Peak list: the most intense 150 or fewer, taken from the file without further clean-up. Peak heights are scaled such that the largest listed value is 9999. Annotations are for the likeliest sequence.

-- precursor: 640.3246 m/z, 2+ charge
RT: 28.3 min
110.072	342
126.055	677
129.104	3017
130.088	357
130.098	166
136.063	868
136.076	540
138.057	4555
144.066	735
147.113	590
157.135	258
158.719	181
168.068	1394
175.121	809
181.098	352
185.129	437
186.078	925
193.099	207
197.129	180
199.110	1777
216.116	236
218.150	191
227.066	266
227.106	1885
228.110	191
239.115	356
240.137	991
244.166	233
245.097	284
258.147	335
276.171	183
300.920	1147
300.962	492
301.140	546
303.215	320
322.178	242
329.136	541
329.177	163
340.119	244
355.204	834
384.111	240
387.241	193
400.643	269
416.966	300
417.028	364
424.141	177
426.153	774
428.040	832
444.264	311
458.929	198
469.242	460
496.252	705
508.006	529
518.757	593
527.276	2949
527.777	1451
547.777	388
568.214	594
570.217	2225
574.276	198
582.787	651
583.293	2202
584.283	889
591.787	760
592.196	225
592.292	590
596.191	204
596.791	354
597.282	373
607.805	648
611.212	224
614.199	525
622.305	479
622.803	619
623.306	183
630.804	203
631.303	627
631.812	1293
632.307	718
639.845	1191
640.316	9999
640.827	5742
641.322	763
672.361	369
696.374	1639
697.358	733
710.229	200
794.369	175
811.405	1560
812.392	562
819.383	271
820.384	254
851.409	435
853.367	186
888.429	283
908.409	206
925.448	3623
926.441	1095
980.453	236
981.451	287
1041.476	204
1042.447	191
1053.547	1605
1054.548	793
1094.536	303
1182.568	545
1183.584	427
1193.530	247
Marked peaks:
- 175.121: y1+ +R
- 496.252: y4+ +SAY
- 583.293: y5+ +S
- 696.374: y6+ +L
- 811.405: y7+ +D
- 925.448: y8+ +N
- 1053.547: y9+ +K
- 527.276: y9++
- 1182.568: y10+ +E
- 591.787: y10++
- 227.106: b2+ +PE
- 355.204: b3+ +K
- 469.242: b4+ +N
- 584.283: b5+ +D
- 697.358: b6+ +L
- 794.369: y7-NH3+
- 908.409: y8-NH3+
- 518.757: y9-NH3++
- 582.787: y10-H2O++
- 199.110: a2+
- 631.812: prec-NH3++
- 240.137: int EK-H2O
- 258.147: int EK
- 136.076: imm. Y
- 228.110: b2+ M+1
- 527.777: y9++ M+1
- 592.292: y10++ M+1
- 1054.548: y9+ M+1
Likeliest peptide: PEKNDLSSAYR (near certain)
Modifications: none; Elemental formula: C54H86N16O20; Calculated mass: 1278.6204 Da; Precursor error: +11.1 ppm; Share of listed intensity explained: 35%; Neutral mass: 1278.635 Da; Order taken from the database: S8-Y10

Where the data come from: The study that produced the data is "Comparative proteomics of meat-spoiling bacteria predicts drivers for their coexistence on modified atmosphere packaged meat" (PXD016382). The sample: material: bacterial cells; medium: meat simulation medium; time: exponential growth phase. Proteins were subjected to digestion with trypsin. Acquisition: HCD on Q Exactive HF-X.